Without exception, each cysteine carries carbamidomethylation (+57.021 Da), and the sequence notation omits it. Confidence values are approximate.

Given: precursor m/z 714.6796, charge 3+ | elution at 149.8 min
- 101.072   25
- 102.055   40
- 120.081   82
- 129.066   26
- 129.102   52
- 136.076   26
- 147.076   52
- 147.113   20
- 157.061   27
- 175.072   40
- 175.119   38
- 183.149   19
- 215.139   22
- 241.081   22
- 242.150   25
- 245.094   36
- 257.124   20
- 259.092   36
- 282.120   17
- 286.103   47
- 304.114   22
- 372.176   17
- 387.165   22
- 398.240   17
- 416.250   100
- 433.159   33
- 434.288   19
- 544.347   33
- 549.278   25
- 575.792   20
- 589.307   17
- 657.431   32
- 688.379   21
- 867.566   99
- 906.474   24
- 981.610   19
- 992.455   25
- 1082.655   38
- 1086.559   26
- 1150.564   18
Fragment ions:
ion	m/z
F immonium	120.081
y1	175.119
b11	992.455
b6	549.278
y7	906.474
y5	688.379
y9++	575.792
y9	1150.564
y4	589.307
b3	282.120
Candidates, best first:
- SGHPGLPM[+15.9949]GAAPM[+15.9949]AFVLWDR - 90%
Chemical formula: C96H144N26O26S2
Calculated mass: 2141.0187 Da
Matched intensity: 22%
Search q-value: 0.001

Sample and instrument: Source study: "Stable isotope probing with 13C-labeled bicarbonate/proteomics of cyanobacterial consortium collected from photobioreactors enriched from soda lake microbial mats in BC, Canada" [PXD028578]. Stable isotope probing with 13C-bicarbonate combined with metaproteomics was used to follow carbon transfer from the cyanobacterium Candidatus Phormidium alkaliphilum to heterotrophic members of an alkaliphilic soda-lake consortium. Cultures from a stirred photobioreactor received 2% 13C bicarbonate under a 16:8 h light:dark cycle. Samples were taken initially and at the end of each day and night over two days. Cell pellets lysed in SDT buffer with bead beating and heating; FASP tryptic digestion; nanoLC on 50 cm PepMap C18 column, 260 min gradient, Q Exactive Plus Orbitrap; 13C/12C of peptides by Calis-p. Recorded for this sample: organism: cyanobacterial consortium (Candidatus Phormidium alkaliphilum with heterotrophic bacteria); material: cell pellet; treatment: 13C-bicarbonate (2% 13C); setting: stirred photobioreactor, 16:8 h light:dark. Protease used: trypsin. MS2 fragmentation method: HCD.